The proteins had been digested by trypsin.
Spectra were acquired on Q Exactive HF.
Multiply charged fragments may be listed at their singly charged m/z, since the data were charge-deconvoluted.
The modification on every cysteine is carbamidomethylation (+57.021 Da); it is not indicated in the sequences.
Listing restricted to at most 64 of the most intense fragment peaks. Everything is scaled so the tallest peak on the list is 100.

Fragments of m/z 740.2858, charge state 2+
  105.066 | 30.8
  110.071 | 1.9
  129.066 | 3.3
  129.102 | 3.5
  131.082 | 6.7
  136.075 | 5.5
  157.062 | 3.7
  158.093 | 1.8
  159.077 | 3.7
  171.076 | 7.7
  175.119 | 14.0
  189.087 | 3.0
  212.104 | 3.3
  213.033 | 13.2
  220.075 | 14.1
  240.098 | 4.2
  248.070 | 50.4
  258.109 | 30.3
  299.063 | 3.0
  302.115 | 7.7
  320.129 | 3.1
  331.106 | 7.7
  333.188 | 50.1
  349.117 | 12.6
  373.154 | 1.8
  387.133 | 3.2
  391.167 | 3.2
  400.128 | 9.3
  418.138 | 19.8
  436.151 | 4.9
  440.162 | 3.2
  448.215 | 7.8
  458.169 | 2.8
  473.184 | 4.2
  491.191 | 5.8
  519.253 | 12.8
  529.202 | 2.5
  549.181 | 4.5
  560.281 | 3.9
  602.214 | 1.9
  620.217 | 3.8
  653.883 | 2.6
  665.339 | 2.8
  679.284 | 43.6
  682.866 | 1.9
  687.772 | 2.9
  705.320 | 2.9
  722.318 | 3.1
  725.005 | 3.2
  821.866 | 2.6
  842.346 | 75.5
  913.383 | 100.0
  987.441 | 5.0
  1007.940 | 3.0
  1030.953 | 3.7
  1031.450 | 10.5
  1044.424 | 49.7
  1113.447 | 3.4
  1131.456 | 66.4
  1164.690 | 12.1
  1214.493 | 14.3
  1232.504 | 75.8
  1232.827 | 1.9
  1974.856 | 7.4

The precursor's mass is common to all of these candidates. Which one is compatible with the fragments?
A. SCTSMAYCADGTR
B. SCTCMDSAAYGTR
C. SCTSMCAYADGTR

The answer is A, SCTSMAYCADGTR.

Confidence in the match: secure, 99%
Labelled peaks: 913.383 is y8; 1232.504 is y11; 842.346 is y7; 1131.456 is y10; 248.070 is b2; 333.188 is y3; 1044.424 is y9; 679.284 is y6; 418.138 is b4-H2O; 1214.493 is y11-H2O; 220.075 is a2; 175.119 is y1; 519.253 is y5; 349.117 is b3; 448.215 is y4; 331.106 is b3-H2O; 302.115 is internal TSM-H2O; 171.076 is internal TS-H2O; 131.082 is internal GT-CO; 136.075 is imm Y; 436.151 is b4; 549.181 is b5-H2O; 620.217 is b6-H2O; 159.077 is internal GT; 1113.447 is y10-H2O; 391.167 is internal TSMA; 320.129 is internal TSM; 189.087 is internal TS; 687.772 is y12-H2O²⁺; 158.093 is y1-NH3